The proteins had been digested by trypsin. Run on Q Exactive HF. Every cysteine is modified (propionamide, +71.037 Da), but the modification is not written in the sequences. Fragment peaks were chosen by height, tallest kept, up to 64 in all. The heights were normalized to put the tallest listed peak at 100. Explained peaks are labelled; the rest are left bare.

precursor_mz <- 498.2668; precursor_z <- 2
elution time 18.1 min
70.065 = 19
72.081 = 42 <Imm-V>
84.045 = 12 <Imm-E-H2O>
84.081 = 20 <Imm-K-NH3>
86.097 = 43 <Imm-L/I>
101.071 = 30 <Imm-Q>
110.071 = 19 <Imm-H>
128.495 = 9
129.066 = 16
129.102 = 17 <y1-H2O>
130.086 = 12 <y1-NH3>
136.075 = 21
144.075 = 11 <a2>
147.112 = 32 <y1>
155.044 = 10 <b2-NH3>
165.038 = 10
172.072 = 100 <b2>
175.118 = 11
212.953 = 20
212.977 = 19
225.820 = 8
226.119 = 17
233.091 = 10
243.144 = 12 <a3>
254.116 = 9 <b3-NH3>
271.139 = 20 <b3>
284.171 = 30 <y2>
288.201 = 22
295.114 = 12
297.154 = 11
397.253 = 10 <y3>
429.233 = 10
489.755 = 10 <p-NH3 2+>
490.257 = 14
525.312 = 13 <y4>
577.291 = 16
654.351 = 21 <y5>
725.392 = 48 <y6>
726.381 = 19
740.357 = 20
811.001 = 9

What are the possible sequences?
GNVAEQLHK, 99%